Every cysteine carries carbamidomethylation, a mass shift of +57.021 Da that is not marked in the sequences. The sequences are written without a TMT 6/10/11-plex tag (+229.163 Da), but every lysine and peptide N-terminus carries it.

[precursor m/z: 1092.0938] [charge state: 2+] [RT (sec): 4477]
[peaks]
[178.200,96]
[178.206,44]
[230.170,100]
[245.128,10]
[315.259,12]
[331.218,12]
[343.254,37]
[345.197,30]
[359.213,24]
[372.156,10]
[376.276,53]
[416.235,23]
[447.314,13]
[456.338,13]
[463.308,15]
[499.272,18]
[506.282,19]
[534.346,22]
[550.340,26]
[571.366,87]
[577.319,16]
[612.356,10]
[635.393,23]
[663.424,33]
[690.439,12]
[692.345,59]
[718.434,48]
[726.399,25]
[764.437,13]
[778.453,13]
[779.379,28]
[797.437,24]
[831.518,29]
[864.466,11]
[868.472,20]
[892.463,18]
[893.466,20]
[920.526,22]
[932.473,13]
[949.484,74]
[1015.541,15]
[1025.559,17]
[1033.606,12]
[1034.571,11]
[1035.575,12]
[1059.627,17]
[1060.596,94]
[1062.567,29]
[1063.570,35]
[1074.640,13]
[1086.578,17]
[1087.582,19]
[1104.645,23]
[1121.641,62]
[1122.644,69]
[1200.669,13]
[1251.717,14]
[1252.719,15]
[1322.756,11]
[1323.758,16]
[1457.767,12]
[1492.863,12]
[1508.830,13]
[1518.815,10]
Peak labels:
mz,ion
230.17,intact tag
345.20,b1
376.28,y1
416.24,b2
463.31,y2
499.27,b3-CH4SO
550.34,y3
612.36,b4-CH4SO
663.42,y4
726.40,b5-CH4SO
778.45,y5
797.44,b6-CH4SO
868.47,b7-CH4SO
920.53,y7
932.47,b7
1015.54,b8-CH4SO
1033.61,y8
1086.58,b9-CH4SO
1087.58,b9-CH4SO 13C
1104.65,y9
1251.72,y10
1252.72,y10 13C
1322.76,y11
1323.76,y11 13C
Call: DAM[Oxidation]LNAAFALAADISSK [almost certain]
Modifications: oxidation on M3 | Formula: C90[13C]8H161N21[15N]2O30S | Calculated monoisotopic mass: 2182.1710 Da | Share of listed intensity explained: 33% | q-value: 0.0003 | Taxon: Mus musculus | Precursor neutral mass: 2182.173 Da | Order not shown by the fragments: M3-A6
Likely also present: EFADSLGIPFLETSAK (2+, m/z 1092.10): y2 447.31, b2 506.28, y3 534.35, b3 577.32, y4 635.39, b4 692.35, y5 764.44, b5 779.38, b6 892.46, b7 949.48, b8 1062.57, y8 1121.64

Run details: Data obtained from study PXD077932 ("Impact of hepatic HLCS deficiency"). The sample was sourced from Mus musculus. Conditions of this sample: run type: fraction series; material: liver; genotype: Hlcs floxed; time: 24 h fasted; tmt mix: eGFP-injected control and iCre-injected Hlcs liver knockout; fraction: 9. Proteolysis was carried out with trypsin. Note that the data were acquired on Orbitrap Fusion Lumos with HCD fragmentation.